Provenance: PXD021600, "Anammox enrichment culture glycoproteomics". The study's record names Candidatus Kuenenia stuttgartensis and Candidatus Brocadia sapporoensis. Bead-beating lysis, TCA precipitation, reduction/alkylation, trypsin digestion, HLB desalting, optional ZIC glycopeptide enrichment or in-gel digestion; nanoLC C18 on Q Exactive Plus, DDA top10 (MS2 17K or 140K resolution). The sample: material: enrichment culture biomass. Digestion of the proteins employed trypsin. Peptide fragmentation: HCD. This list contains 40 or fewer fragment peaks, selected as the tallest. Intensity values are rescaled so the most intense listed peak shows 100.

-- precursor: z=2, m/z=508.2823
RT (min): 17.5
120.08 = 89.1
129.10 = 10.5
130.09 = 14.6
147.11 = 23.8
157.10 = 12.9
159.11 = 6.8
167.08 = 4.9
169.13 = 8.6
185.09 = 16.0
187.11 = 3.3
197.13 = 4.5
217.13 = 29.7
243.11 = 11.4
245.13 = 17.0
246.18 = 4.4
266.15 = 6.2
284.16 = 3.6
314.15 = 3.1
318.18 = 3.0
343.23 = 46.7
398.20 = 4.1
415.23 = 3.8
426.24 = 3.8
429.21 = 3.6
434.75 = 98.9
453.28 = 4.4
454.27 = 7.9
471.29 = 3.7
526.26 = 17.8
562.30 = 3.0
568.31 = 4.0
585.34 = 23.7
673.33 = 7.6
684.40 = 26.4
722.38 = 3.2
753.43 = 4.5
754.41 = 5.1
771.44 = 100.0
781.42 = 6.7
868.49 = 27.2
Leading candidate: FPSVNQPVK
Estimated confidence: near certain, 99%
Error: +0.2 ppm; Bond coverage: 8 of 8; Specificity: one end was not made by the enzyme
Annotated peaks: immonium F = 120.08 | y1-18 = 129.10 | y1-17 = 130.09 | y1 = 147.11 | int. PS-28 = 157.10 | int. SV-28 = 159.11 | int. PS-18 = 167.08 | int. PV-28 = 169.13 | int. PS = 185.09 | int. SV = 187.11 | int. PV = 197.13 | a2 = 217.13 | int. NQ = 243.11 | b2 = 245.13 | y2 = 246.18 | int. PSV-18 = 266.15 | int. PSV = 284.16 | b3-18 = 314.15 | y3 = 343.23 | int. PSVN = 398.20 | y8-17(2+) = 426.24 | int. SVNQ = 429.21 | y8(2+) = 434.75 | y4-18 = 453.28 | y4-17 = 454.27 | y4 = 471.29 | int. PSVNQ = 526.26 | y5-17 = 568.31 | y5 = 585.34 | b6 = 673.33 | y6 = 684.40 | y7-18 = 753.43 | y7-17 = 754.41 | y7 = 771.44 | y8 = 868.49